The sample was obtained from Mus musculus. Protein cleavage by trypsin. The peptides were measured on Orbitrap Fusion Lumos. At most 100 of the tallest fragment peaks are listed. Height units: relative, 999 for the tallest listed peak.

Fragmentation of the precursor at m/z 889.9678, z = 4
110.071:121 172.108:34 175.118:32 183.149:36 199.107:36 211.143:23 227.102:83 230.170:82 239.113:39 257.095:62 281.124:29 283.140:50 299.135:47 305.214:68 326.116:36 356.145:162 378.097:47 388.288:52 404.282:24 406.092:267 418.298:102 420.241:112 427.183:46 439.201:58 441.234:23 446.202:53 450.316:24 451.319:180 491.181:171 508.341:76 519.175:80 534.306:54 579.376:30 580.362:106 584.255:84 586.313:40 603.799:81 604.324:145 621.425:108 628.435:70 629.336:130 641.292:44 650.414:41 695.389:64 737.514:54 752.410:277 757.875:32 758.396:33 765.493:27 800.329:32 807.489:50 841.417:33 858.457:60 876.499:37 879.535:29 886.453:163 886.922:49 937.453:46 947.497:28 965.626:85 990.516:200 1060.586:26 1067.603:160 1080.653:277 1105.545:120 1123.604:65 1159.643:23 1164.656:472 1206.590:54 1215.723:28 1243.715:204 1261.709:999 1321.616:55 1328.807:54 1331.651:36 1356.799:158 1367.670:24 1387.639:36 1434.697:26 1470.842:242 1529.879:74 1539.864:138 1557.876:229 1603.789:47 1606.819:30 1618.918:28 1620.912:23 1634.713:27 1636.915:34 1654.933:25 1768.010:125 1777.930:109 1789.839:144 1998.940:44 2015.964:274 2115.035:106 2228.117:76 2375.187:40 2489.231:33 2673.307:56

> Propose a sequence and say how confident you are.
(+304.21)-K(+304.21)LDDYLNSPLPEEIDTN(+0.98)THGDEK(+304.21)
Confidence: secure, 99%

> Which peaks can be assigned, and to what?
752.410: y4; 1080.653: b4; 1470.842: b7; 1557.876: b8; 1243.715: b5; 990.516: y6; 451.319: y1; 356.145: internal PEE; 1356.799: b6; 1789.839: y13; 1539.864: b8-H2O; 1768.010: b10; 110.071: Imm-H; 1105.545: y7; 580.362: y2; 965.626: b3; 584.255: internal PEEID; 603.799: y8++; 1529.879: a8; 305.214: whole tag; 695.389: y3; 1321.616: y9; 737.514: b1; 1206.590: y8; 1328.807: a6; 299.135: internal NSP; 1636.915: b9-H2O; 281.124: internal NSP-H2O; 1215.723: a5; 1434.697: y10; 1654.933: b9